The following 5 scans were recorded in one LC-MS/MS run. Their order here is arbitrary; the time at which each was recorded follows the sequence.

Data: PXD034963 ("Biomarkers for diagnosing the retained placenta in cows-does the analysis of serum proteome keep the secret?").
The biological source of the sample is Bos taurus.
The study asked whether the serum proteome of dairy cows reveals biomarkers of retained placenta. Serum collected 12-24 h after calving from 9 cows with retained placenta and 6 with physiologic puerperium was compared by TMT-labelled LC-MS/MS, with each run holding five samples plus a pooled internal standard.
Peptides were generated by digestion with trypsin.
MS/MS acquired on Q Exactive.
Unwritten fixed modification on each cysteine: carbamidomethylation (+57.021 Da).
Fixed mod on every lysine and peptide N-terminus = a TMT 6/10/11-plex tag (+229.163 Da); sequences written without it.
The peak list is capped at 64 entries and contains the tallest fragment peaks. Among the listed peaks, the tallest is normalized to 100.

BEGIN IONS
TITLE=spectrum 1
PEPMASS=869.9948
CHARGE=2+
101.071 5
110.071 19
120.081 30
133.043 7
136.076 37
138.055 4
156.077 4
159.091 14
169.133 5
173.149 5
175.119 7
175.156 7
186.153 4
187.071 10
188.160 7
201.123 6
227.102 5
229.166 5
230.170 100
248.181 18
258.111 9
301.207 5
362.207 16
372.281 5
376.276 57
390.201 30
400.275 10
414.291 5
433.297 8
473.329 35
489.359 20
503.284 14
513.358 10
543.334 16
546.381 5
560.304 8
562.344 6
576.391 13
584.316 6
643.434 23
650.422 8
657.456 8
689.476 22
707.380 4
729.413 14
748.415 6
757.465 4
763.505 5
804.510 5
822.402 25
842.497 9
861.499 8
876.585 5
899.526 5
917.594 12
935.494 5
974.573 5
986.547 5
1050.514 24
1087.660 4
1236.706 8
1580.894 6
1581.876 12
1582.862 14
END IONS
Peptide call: CLGFDLDLSLK
Match probability: 0.99
Peak identities: 120.08 = imm. F, 133.04 = imm. C(cam), 230.17 = tag ion, 362.21 = a1, 376.28 = y1, 390.20 = b1, 489.36 = y2, 503.28 = b2, 560.30 = b3, 576.39 = y3, 689.48 = y4, 707.38 = b4, 804.51 = y5, 822.40 = b5, 917.59 = y6, 935.49 = b6, 1050.51 = b7, 1236.71 = y9
Probably co-isolated: ALEWLGSIDTGGTTGYNPGLK, charge 3, m/z 870.14; its peaks: 414.29 = b2, 543.33 = b3, 546.38 = y3, 643.43 = y4, 729.41 = b4, 842.50 = b5, 986.55 = b7
tR = 97.8 min

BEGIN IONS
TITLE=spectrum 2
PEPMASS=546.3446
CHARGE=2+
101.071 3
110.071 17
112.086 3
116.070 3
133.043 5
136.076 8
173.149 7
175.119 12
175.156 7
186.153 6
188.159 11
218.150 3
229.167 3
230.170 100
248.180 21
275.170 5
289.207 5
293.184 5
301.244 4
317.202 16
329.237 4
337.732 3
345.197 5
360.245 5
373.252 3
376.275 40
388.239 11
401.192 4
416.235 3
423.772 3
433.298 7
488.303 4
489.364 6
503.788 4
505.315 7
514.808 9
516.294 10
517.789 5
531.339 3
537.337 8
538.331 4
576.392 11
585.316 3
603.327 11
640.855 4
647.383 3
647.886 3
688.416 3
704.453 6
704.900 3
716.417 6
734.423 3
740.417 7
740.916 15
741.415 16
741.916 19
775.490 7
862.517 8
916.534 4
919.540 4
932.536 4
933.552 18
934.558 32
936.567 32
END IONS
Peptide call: SAAGSLK
Match probability: 0.95
Peak identities: 230.17 = tag ion, 289.21 = a1, 317.20 = b1, 360.25 = a2, 376.28 = y1, 388.24 = b2, 488.30 = a4, 489.36 = y2, 516.29 = b4, 537.34 = prec-H2O++, 576.39 = y3, 585.32 = b5-H2O, 603.33 = b5, 688.42 = a6, 704.45 = y5, 716.42 = b6, 775.49 = y6
tR = 47.2 min

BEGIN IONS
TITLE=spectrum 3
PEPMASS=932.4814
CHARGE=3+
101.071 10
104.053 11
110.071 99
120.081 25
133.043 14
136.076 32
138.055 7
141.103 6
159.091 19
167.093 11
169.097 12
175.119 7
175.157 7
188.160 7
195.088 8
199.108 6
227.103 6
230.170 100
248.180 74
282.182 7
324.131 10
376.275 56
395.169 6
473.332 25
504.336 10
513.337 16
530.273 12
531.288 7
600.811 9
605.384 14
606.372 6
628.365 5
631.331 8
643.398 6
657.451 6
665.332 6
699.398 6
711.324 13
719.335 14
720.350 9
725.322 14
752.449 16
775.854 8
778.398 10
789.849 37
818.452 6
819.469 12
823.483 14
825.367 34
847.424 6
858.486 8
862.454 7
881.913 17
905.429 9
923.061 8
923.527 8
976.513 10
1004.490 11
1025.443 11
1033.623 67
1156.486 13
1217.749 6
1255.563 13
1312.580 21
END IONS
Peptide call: QGDTFSCMVGHEALPLAFTQK
Match probability: 0.99
Peak identities: 101.07 = imm. Q, 104.05 = imm. M, 110.07 = imm. H, 120.08 = imm. F, 133.04 = imm. C(cam), 167.09 = int(GH-CO), 195.09 = int(GH), 230.17 = tag ion, 282.18 = int(ALP), 324.13 = int(GHE), 376.28 = y1, 395.17 = int(GHEA), 504.34 = y2, 530.27 = b3, 605.38 = y3, 631.33 = b4, 725.32 = b11++, 752.45 = y4, 778.40 = b5, 789.85 = b12++, 823.48 = y5, 825.37 = b13++, 847.42 = b6-H2O, 881.91 = b14++, 1025.44 = b7, 1033.62 = y7, 1156.49 = b8, 1217.75 = y9, 1255.56 = b9, 1312.58 = b10
tR = 86.6 min

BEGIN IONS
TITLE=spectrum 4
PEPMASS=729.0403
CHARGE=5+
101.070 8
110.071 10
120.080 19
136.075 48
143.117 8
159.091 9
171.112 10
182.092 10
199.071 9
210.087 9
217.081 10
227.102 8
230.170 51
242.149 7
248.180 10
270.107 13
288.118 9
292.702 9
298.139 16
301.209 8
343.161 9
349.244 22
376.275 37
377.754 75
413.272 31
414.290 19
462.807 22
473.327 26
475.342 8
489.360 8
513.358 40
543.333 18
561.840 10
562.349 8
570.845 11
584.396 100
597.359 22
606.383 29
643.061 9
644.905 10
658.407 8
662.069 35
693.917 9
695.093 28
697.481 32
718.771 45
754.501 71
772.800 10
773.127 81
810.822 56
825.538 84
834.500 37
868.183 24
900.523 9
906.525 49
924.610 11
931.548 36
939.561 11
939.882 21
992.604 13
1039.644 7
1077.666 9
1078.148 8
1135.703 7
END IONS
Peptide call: ALVALGAVDTALYAVGGKSHKPLDMVK
Match probability: 0.99
Peak identities: 110.07 = imm. H, 136.08 = imm. Y, 143.12 = int(VA-CO), 171.11 = int(VA), 199.07 = int(DT-H2O), 217.08 = int(DT), 230.17 = tag ion, 242.15 = int(ALG), 270.11 = int(DTA-H2O), 288.12 = int(DTA), 301.21 = b1, 343.16 = int(GAVD), 376.28 = y1, 414.29 = b2, 475.34 = y2, 513.36 = b3, 584.40 = b4, 606.38 = y3, 643.06 = y11+++, 644.91 = y7++, 662.07 = y12+++, 695.09 = y13+++, 697.48 = b5, 718.77 = y14+++, 754.50 = b6, 773.13 = y15+++, 810.82 = y16+++, 825.54 = b7, 834.50 = y5, 868.18 = y18+++, 906.53 = y19+++, 924.61 = b8, 931.55 = y6, 992.60 = y12++, 1039.64 = b9, 1077.67 = y14++
tR = 94.8 min

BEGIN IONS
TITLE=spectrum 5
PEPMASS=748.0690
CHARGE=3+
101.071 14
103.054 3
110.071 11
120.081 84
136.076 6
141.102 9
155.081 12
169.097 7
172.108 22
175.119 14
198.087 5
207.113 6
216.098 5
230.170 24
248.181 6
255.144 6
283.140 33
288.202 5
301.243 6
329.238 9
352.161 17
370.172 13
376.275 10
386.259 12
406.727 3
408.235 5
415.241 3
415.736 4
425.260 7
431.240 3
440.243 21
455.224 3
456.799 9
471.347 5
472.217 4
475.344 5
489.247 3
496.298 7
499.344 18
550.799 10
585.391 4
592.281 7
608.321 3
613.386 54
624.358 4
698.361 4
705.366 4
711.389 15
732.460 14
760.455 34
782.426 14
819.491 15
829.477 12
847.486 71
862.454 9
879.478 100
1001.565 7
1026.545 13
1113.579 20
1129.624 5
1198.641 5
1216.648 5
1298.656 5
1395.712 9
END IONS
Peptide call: VGLNFSPGQSFPASQAHLR
Match probability: 0.99
Peak identities: 101.07 = imm. Q, 110.07 = imm. H, 120.08 = imm. F, 141.10 = int(PA-CO), 155.08 = int(PG), 169.10 = int(PA), 175.12 = y1, 198.09 = int(QS-H2O), 216.10 = int(QS), 230.17 = tag ion, 283.14 = int(PGQ), 288.20 = y2, 301.24 = a1, 329.24 = b1, 370.17 = int(SPGQ), 386.26 = b2, 408.24 = y3-NH3, 425.26 = y3, 431.24 = y8-H2O++, 440.24 = y8++, 455.22 = int(PASQA), 471.35 = a3, 496.30 = y4, 499.34 = b3, 585.39 = a4, 592.28 = int(PASQAH), 613.39 = b4, 624.36 = y5, 698.36 = y13++, 711.39 = y6, 732.46 = a5, 760.46 = b5, 782.43 = y7, 819.49 = a6, 829.48 = b6-H2O, 847.49 = b6, 862.45 = y8-NH3, 879.48 = y8, 1001.57 = b8, 1026.55 = y9, 1113.58 = y10, 1129.62 = b9, 1198.64 = b10-H2O, 1216.65 = b10, 1298.66 = y12, 1395.71 = y13
tR = 74.2 min